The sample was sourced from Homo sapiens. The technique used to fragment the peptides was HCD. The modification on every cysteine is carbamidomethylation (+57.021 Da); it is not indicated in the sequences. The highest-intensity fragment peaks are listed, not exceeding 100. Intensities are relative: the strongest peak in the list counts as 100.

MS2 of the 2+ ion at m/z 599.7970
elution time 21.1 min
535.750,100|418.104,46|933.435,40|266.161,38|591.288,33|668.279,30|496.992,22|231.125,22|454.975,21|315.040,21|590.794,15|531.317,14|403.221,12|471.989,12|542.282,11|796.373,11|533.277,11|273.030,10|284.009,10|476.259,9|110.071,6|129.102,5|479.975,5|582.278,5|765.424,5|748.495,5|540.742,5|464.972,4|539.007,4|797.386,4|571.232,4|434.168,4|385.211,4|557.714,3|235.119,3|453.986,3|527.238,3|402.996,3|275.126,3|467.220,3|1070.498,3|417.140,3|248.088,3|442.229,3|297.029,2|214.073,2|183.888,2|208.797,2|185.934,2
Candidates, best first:
1) KHHKPHWND (confidence 99%)
Modifications: none
Elemental formula: C54H75N19O13
Theoretical neutral mass: 1197.5792 Da
Mass error: +0.2 ppm
From protein: Signal transducer and activator of transcription 5A (STAT5A, P42229)
Residues: 583-591
Measured neutral mass: 1197.579 Da
Order taken from the database: none
Ion assignments: y8²⁺ at 535.750, y7 at 933.435, b2 at 266.161, parent-NH3²⁺ at 591.288, y5 at 668.279, parent-H2O²⁺ at 590.794, b4 at 531.317, b3 at 403.221, y6 at 796.373, b8²⁺ at 533.277, b7²⁺ at 476.259, H immonium at 110.071, b6 at 765.424, y4 at 571.232, y3 at 434.168, b3-H2O at 385.211, internal PH at 235.119, y8-NH3²⁺ at 527.238, internal HH at 275.126, y7²⁺ at 467.220, y8 at 1070.498, y3-NH3 at 417.140, y2 at 248.088